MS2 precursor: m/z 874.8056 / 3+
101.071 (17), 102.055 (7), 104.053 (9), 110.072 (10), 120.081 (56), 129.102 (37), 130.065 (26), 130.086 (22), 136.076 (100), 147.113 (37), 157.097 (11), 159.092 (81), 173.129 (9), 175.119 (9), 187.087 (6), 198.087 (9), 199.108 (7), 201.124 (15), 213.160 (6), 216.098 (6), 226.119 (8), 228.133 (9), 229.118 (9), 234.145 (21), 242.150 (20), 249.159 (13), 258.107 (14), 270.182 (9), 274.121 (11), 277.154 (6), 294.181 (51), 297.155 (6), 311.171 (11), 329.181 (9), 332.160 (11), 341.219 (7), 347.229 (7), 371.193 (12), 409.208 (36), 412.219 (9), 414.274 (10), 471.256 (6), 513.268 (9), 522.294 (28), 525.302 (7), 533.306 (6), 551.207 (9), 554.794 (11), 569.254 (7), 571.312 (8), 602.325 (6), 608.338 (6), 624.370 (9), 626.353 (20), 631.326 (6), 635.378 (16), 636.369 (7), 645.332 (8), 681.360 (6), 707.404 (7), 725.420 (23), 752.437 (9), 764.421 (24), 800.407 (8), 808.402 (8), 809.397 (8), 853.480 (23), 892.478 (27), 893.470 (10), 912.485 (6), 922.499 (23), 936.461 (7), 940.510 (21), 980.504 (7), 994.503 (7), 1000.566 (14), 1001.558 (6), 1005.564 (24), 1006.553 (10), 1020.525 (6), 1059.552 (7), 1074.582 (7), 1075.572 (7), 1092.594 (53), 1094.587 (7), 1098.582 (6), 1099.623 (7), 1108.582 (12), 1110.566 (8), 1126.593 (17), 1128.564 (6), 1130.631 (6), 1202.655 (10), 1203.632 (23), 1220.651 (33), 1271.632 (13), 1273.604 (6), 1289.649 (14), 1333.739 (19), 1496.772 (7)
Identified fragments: y1 +K (147.113); y2 +F (294.181); y3 +D (409.208); y4 +L (522.294); y5 +L (635.378); y6 +E (764.421); y7 +Q (892.478); y8 +L (1005.564); y9 +S (1092.594); y10 +Q (1220.651); y11 +I (1333.739); b2 +TP (199.108); b5 +SVQ (513.268); b6 +L (626.353); b7 +V (725.420); b8 +Q (853.480); b9 +S (940.510); b10 +W (1126.593); b11 +Y (1289.649); y1-H2O (129.102); y1-NH3 (130.086); y2-NH3 (277.154); y9-H2O (1074.582); y9-NH3 (1075.572); y10-H2O (1202.655); y10-NH3 (1203.632); b6-H2O (608.338); b7-H2O (707.404); b9-H2O (922.499); b10-H2O (1108.582); b11-H2O (1271.632); internal-SL-CO (173.129); internal-QS-H2O (198.087); internal-SL (201.124); internal-LV (213.160); internal-QS (216.098); internal-VQ (228.133); internal-LD (229.118); internal-QL (242.150); internal-QE (258.107); internal-SW (274.121); internal-IQS-H2O (311.171); internal-IQS (329.181); internal-VQL (341.219); internal-LQE (371.193); internal-PSVQ (412.219); internal-PSVQL (525.302); internal-PSVQLV (624.370); imm. Q (101.071); imm. E (102.055); imm. F (120.081); imm. Y (136.076); imm. W (159.092)
Proposed sequence: TPSVQLVQSWYIQSLQELLDFK (99%)
Modifications: none; Formula: C122H188N28O36; Monoisotopic mass: 2621.3741 Da; Mass error: +8.0 ppm; Explained intensity: 73%; Bonds covered: 18 of 21; From protein: [Pyruvate dehydrogenase (acetyl-transferring)] kinase isozyme 1, mitochondrial (PDK1, Q15118); Position in protein: 104-125; Organism: Homo sapiens; Neutral mass: 2621.395 Da; Order not shown by the fragments: T1-P2, S3-Q5

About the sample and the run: The sample analysed here came from Homo sapiens. Experimental condition: material: cell line; strain: SNU119. Proteins were proteolysed with trypsin. Fragmentation used: HCD.